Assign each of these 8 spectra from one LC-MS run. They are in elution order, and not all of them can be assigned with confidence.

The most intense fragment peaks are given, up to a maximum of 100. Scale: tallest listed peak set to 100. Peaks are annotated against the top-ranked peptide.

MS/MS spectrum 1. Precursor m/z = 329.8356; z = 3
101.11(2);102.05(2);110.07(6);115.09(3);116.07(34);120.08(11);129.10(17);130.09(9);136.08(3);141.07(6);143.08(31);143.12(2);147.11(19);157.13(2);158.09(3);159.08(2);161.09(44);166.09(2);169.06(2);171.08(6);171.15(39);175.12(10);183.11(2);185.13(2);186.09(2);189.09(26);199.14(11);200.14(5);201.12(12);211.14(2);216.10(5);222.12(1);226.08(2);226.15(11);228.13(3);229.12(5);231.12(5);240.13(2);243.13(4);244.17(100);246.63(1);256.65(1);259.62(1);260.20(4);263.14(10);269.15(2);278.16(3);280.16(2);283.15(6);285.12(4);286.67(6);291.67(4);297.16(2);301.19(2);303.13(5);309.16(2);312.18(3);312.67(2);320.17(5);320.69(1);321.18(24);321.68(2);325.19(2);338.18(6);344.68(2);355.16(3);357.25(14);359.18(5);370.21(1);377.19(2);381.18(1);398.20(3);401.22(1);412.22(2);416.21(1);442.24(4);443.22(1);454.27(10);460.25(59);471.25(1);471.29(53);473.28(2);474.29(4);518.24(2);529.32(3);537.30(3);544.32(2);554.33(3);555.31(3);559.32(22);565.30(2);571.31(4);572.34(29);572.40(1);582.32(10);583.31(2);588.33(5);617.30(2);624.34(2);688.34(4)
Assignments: 147.11 y1, 381.18 y3, 518.24 y4, 259.62 y4²⁺, 617.30 y5, 309.16 y5²⁺, 688.34 y6, 344.68 y6²⁺, 401.22 y7²⁺, 129.10 y1-H2O, 130.09 y1-NH3, 624.34 y6-CH4SO, 169.06 b2-H2O, 159.08 a2, 101.11 K immonium, 110.07 H immonium
Top hit: ADIAVHSM(ox)K
Match probability: 0.90
Other contenders: n/a
Formula: C41H70N12O14S; Theoretical neutral mass: 986.4855 Da; Explained intensity: 9%; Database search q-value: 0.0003; Neutral mass: 986.485 Da; Order taken from the database: A1-D2, S7-M8

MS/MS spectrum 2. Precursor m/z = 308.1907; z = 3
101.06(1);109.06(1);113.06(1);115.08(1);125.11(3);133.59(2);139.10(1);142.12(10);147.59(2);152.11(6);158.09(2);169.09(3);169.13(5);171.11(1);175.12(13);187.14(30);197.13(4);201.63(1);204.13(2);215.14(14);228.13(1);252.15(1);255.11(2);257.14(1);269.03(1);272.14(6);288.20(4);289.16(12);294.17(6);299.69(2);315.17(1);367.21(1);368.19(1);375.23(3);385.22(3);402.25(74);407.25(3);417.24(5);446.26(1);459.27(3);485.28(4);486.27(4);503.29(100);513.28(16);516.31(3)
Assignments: 175.12 y1, 288.20 y2, 417.24 y3, 516.31 y4, 294.17 b2, 147.59 b2²⁺, 407.25 b3, 158.09 y1-NH3
Top hit: RHLVEIR
Match probability: 0.45
Other contenders: RHLVELR, 0.45
Neutral mass: 921.550 Da

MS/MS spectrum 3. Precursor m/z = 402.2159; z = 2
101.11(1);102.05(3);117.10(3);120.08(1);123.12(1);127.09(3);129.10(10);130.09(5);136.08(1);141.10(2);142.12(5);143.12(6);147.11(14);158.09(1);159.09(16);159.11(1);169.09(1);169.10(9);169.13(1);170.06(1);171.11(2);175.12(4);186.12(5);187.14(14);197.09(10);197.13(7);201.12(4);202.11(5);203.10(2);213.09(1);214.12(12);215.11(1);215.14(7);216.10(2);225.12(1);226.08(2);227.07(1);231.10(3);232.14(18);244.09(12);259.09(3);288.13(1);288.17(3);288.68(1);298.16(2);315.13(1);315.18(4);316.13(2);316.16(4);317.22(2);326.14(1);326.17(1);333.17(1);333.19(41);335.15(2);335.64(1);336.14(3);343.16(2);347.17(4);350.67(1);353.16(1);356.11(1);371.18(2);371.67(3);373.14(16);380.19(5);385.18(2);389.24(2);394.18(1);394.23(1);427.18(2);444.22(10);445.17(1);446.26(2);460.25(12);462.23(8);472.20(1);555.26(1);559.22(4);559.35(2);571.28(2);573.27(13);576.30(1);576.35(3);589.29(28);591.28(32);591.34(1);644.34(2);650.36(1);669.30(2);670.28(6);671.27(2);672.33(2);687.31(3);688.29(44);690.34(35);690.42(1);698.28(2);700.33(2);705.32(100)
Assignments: 175.12 y1, 232.14 y2, 347.17 y3, 460.25 y4, 589.29 y5, 690.34 y6, 215.14 b2, 158.09 y1-NH3, 215.11 y2-NH3, 571.28 y5-H2O, 672.33 y6-H2O, 197.13 b2-H2O, 326.17 b3-H2O, 187.14 a2, 102.05 E immonium
Top hit: ITELDGR
Match probability: 0.99
Other contenders: n/a
Formula: C33H58N10O13; Theoretical neutral mass: 802.4185 Da; Explained intensity: 22%; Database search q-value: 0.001; Taxon: Streptomyces albidoflavus; Neutral mass: 802.417 Da; Order taken from the database: none

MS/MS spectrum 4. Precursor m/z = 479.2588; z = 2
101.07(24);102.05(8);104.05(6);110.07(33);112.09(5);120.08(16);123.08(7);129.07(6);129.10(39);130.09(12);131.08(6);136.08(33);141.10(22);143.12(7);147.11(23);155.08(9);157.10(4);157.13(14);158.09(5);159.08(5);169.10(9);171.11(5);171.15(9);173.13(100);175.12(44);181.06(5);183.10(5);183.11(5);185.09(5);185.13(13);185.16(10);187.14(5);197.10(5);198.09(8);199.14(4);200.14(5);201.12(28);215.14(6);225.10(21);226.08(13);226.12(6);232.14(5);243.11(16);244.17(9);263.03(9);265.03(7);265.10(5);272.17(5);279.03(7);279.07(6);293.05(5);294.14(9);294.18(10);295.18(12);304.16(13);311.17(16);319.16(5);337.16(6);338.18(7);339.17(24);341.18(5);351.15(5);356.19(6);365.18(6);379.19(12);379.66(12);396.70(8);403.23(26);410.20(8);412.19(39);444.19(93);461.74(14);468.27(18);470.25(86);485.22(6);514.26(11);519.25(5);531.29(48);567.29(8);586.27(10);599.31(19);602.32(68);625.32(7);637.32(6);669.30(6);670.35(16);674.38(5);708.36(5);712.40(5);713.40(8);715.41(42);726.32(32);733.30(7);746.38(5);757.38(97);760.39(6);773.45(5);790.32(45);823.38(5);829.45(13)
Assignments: 175.12 y1, 304.16 y2, 403.23 y3, 531.29 y4, 602.32 y5, 715.41 y6, 829.45 y7, 243.11 b2, 356.19 b3, 158.09 y1-NH3, 514.26 y4-NH3, 225.10 b2-H2O, 226.08 b2-NH3, 338.18 b3-H2O, 339.17 b3-NH3, 410.20 b4-NH3, 101.07 a1, 470.25 prec-H2O²⁺, 102.05 E immonium, 112.09 R-NH3 immonium
Top hit: QNLAQVER
Match probability: 0.99
Other contenders: n/a
Formula: C39H68N14O14; Theoretical neutral mass: 956.5039 Da; Explained intensity: 31%; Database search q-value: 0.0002; Neutral mass: 956.503 Da; Order taken from the database: none

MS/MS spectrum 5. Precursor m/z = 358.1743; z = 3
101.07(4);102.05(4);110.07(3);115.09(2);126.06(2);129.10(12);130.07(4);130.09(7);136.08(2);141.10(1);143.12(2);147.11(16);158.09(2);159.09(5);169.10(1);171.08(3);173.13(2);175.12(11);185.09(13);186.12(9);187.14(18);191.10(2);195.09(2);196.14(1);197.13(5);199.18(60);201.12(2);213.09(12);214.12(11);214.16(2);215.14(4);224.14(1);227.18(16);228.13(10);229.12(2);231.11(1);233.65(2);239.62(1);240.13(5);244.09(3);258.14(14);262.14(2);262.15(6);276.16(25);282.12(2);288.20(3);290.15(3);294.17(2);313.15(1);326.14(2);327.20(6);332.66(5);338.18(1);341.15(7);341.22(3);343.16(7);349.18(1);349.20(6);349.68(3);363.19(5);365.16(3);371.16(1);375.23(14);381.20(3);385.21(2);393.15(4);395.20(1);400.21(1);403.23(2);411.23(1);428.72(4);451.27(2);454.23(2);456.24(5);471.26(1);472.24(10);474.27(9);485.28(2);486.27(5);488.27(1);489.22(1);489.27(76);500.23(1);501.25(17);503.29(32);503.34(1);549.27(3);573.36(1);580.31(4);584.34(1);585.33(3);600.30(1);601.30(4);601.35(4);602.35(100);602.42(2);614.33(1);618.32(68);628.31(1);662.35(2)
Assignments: 147.11 y1, 262.14 y2, 363.19 y3, 549.27 y4, 662.35 y5, 400.21 y6²⁺, 428.72 y7²⁺, 472.24 y8²⁺, 129.10 y1-H2O, 130.09 y1-NH3, 393.15 b4-H2O, 102.05 a1, 110.07 H immonium, 159.09 W immonium
Top hit: ESGHIWTDK
Match probability: 0.90
Other contenders: n/a
Formula: C47H69N13O16; Theoretical neutral mass: 1071.4985 Da; Explained intensity: 10%; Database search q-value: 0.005; Neutral mass: 1071.501 Da; Order taken from the database: none

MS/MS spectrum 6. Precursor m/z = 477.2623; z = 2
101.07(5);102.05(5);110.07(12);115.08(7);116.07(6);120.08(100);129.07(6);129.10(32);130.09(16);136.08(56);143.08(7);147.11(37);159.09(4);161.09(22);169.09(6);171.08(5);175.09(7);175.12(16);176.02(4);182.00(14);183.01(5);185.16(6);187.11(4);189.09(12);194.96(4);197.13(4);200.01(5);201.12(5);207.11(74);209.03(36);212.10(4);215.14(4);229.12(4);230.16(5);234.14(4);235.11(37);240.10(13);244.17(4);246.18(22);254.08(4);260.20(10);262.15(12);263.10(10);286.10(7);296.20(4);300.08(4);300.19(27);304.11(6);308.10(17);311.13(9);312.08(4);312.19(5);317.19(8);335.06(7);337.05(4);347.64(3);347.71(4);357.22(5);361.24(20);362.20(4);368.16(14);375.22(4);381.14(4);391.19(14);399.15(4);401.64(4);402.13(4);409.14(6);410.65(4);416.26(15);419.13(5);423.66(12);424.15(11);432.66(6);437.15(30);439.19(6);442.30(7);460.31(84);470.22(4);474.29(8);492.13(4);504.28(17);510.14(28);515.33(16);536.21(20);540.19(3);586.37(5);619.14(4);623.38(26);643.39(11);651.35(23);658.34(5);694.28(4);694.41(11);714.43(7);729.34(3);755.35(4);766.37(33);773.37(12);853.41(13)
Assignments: 175.12 y1, 317.19 y3, 416.26 y4, 515.33 y5, 586.37 y6, 643.39 y7, 714.43 y8, 240.10 b2, 311.13 b3, 368.16 b4, 439.19 b5, 212.10 a2, 101.07 Q immonium
Top hit: (pyro)-QQAGAVVAAR
Match probability: 0.90
Other contenders: n/a
Formula: C40H68N14O13; Theoretical neutral mass: 952.5090 Da; Explained intensity: 10%; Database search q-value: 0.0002; Neutral mass: 952.510 Da; Order taken from the database: Q1-Q2

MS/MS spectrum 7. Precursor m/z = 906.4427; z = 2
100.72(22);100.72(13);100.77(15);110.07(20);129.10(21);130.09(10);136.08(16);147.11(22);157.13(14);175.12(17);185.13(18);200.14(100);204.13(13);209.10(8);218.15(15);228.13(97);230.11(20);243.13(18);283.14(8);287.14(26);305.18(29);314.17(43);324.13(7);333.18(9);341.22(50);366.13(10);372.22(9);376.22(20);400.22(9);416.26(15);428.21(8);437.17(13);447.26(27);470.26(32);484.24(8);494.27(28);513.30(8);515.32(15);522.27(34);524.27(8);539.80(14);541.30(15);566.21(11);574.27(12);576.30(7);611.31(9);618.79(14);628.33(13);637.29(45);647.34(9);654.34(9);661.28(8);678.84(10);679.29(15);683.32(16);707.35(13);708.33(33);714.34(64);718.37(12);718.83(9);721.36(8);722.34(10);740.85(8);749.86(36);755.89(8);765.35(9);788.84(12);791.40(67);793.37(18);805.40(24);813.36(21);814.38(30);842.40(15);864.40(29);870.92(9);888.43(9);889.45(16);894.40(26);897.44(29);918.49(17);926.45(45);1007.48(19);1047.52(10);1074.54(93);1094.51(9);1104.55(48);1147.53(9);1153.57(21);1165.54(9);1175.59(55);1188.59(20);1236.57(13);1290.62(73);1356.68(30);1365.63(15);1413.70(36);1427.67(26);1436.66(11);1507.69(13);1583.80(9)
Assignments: 147.11 y1, 218.15 y2, 305.18 y3, 376.22 y4, 447.26 y5, 576.30 y6, 647.34 y7, 718.37 y8, 805.40 y9, 918.49 y10, 1047.52 y11, 524.27 y11²⁺, 1104.55 y12, 1175.59 y13, 1290.62 y14, 1427.67 y15, 714.34 y15²⁺, 749.86 y16²⁺, 814.38 y17²⁺, 870.92 y18²⁺, 185.13 b2, 314.17 b3, 522.27 b5, 637.29 b6, 708.33 b7, 765.35 b8, 894.40 b9, 1007.48 b10, 1094.51 b11, 1165.54 b12, 1236.57 b13, 618.79 b13²⁺, 1365.63 b14, 683.32 b14²⁺, 1436.66 b15, 718.83 b15²⁺, 1507.69 b16, 129.10 y1-H2O, 130.09 y1-NH3, 200.14 y2-H2O, 740.85 y16-H2O²⁺, 1147.53 b12-H2O, 574.27 b12-H2O²⁺, 157.13 a2, 494.27 a5, 897.44 prec-H2O²⁺, 209.10 internal AH, 230.11 internal SAA, 243.13 internal LE, 324.13 internal AHD, 110.07 H immonium
Top hit: ALEAHDAGELSAAEAASAK
Match probability: 0.99
Other contenders: n/a
Formula: C75H122N22O30; Theoretical neutral mass: 1810.8697 Da; Explained intensity: 54%; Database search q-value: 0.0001; Taxon: Streptomyces albidoflavus; Neutral mass: 1810.871 Da; Order taken from the database: none

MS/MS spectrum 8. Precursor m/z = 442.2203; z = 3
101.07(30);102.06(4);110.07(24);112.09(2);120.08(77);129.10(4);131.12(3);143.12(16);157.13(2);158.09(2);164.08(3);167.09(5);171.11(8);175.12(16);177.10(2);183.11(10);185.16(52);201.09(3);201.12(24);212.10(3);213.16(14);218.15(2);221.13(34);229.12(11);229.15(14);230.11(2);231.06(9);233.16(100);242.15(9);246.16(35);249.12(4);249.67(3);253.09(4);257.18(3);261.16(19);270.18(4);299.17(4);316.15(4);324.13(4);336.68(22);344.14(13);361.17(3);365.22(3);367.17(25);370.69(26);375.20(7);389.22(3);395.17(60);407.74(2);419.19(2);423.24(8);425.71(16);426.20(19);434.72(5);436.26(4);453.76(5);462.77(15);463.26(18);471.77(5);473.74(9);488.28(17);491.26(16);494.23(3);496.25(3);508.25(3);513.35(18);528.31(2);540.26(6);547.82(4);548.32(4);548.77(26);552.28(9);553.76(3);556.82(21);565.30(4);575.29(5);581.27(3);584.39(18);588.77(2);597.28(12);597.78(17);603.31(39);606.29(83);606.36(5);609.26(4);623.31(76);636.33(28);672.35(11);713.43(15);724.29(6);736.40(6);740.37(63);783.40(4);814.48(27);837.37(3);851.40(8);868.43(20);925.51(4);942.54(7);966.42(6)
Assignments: 175.12 y1, 246.16 y2, 375.20 y3, 488.28 y4, 603.31 y5, 740.37 y6, 370.69 y6²⁺, 868.43 y7, 434.72 y7²⁺, 491.26 y8²⁺, 548.77 y9²⁺, 606.29 y10²⁺, 229.12 b2, 344.14 b3, 837.37 b7, 419.19 b7²⁺, 540.26 b9²⁺, 158.09 y1-NH3, 851.40 y7-NH3, 425.71 y7-H2O²⁺, 426.20 y7-NH3²⁺, 597.28 y10-H2O²⁺, 597.78 y10-NH3²⁺, 201.12 a2, 316.15 a3, 494.23 internal DLQH, 101.07 Q immonium, 102.06 E immonium, 110.07 H immonium, 112.09 R-NH3 immonium
Top hit: IDDLQHDLEAR
Match probability: 0.99
Other contenders: n/a
Formula: C55H89N17O21; Theoretical neutral mass: 1323.6419 Da; Explained intensity: 38%; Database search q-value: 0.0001; Taxon: Streptomyces albidoflavus; Neutral mass: 1323.639 Da; Order taken from the database: none
Likely also present: IVGLQTEAPLKR/3 at m/z 442.27, with 213.16 b2, 270.18 b3, 513.35 y4, 584.39 y5, 713.43 y6, 814.48 y7, 942.54 y8

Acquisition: Enzyme: trypsin. Mass spectrometer: Orbitrap Exploris 480. Fragmentation method: HCD.